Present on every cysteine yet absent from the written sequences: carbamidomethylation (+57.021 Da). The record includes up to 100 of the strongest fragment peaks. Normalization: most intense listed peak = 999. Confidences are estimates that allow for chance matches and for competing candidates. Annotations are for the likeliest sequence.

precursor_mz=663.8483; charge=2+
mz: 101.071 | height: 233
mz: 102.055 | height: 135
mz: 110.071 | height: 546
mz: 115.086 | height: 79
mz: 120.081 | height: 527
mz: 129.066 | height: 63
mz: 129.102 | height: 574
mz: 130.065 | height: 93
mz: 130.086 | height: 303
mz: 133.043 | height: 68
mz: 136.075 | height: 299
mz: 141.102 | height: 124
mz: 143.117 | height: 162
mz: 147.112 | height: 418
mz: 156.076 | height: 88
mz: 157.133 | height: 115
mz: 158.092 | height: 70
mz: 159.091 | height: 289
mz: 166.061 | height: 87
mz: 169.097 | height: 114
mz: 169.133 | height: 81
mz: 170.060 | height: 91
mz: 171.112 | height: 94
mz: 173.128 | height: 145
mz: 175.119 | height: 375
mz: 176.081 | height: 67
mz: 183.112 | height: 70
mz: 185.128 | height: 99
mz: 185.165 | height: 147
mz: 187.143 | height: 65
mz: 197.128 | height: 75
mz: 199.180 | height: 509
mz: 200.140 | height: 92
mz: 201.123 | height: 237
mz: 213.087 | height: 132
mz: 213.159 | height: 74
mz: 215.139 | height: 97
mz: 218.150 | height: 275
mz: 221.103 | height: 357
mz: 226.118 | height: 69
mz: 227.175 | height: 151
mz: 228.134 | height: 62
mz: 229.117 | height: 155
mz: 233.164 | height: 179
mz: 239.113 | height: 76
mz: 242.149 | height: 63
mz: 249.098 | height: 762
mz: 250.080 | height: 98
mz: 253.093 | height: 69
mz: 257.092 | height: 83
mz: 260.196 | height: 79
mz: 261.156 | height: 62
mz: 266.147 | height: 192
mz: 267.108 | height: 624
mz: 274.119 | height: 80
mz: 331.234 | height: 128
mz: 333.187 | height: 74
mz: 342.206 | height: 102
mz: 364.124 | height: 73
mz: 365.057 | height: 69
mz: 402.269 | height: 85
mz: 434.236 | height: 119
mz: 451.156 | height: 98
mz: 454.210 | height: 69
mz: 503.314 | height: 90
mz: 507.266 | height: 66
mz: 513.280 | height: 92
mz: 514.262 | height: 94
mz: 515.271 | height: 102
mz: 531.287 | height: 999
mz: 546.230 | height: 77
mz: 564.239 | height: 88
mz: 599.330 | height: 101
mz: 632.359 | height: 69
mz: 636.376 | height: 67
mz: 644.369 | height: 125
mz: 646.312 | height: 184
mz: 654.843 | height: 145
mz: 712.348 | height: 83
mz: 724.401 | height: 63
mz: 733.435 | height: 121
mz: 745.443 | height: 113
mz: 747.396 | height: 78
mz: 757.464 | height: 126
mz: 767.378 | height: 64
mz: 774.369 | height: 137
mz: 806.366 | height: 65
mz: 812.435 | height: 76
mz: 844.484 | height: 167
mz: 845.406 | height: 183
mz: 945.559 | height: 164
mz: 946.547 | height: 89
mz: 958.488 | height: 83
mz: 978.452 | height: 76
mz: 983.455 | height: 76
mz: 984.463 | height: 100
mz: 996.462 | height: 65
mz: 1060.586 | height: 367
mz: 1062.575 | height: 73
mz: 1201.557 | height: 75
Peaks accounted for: 249.098 is b2-H2O, 267.108 is b2, 129.102 is y1-H2O, 110.071 is imm H, 147.112 is y1, 1060.586 is y10, 130.086 is y1-NH3, 218.150 is y2, 201.123 is y2-NH3, 945.559 is y9, 654.843 is parent-H2O 2+, 102.055 is a1, 331.234 is y3, 745.443 is y7, 599.330 is y11 2+, 451.156 is b4-H2O, 200.140 is y2-H2O, 503.314 is y5, 564.239 is b5-H2O, 402.269 is y4, 978.452 is b9-H2O, 239.113 is a2, 364.124 is b3-H2O, 454.210 is b8-H2O 2+, 632.359 is y6, 996.462 is b9, 806.366 is b7-H2O
Possible peptides:
1. EHN(deam)SILETALAK	secure
Chemical formula: C57H95N15O21 | Theoretical neutral mass: 1325.6827 Da | Error: -0.5 ppm | Protein's organism: Homo sapiens | Measured neutral mass: 1325.682 Da | Residues whose order the peaks leave open: S4-I5

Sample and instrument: Species of origin: Homo sapiens. Recorded for this sample: run type: fraction series; strain: HCCLM3; material: cells; health: hepatocellular carcinoma; method: Q Exactive, data-dependent LC-MS/MS. Fragmentation | HCD.